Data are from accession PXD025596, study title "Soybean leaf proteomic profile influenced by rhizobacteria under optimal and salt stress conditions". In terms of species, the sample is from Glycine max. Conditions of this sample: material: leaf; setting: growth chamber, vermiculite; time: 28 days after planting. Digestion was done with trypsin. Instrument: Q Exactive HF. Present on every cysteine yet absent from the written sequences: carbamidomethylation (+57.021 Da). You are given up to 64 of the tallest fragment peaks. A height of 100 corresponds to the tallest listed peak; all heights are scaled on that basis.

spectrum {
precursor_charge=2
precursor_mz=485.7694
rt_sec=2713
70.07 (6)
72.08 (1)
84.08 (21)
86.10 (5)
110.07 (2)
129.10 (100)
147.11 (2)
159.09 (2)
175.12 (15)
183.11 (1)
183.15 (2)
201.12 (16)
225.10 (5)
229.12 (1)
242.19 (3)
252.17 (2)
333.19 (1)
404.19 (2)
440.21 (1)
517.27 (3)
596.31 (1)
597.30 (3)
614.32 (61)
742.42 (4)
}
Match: DLKPLNDR (99%)
Modified residues: none
Molecular formula: C41H71N13O14
Precursor mass error: -0.1 ppm
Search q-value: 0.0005
Measured neutral mass: 969.524 Da
Order not shown by the fragments: D1-L2, N6-D7
Fragment assignments:
y5: 614.32
K-NH3 immonium: 84.08
a2: 201.12
y1: 175.12
P immonium: 70.07
L/I immonium: 86.10
y6: 742.42
y4: 517.27
int LK: 242.19
y5-NH3: 597.30
y3: 404.19
b2: 229.12
int PLND: 440.21
y5-H2O: 596.31